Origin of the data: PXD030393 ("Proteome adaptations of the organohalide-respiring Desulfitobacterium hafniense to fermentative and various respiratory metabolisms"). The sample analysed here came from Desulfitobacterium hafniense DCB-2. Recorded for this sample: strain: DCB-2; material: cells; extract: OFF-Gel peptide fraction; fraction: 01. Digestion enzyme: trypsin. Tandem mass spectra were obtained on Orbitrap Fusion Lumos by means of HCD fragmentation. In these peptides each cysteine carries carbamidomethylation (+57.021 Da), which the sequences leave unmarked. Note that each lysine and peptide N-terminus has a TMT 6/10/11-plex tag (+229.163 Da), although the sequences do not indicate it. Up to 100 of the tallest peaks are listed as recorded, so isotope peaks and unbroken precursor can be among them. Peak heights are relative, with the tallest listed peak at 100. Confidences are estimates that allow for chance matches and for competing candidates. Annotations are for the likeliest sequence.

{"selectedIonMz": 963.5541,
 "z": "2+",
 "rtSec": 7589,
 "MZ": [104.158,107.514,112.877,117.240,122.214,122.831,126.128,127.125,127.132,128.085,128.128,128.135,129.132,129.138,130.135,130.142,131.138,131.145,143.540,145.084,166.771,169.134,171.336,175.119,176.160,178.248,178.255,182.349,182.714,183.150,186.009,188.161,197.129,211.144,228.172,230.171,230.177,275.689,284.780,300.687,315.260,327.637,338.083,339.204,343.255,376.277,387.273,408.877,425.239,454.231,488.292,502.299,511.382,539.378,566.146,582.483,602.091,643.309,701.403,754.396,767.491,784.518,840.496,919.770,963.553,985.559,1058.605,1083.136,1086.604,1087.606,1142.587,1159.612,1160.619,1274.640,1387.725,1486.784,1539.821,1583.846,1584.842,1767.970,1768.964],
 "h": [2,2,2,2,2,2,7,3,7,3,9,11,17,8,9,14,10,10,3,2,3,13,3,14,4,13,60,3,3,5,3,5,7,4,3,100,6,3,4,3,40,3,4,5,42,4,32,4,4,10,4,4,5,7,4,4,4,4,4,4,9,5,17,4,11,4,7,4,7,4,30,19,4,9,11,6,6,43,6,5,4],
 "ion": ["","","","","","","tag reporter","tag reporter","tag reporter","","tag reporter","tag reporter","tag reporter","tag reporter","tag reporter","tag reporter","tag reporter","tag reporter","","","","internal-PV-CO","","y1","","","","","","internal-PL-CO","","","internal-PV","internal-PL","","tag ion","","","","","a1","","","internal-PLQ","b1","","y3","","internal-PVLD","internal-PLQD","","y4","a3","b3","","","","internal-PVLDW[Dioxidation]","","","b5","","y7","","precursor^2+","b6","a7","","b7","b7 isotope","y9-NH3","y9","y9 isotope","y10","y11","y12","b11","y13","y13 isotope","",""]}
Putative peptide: LPVLDW[Dioxidation]TPLQDLVR
Confidence in the match: 90%
Molecular formula: C86[13C]4H145N20[15N]O25 | Monoisotopic mass: 1925.0825 Da | Explained intensity: 75% | Backbone bonds with an ion: 10 of 13 | From protein: DEAD/DEAH box helicase domain protein (Dhaf_3073, B8G035) | Taxon: Desulfitobacterium hafniense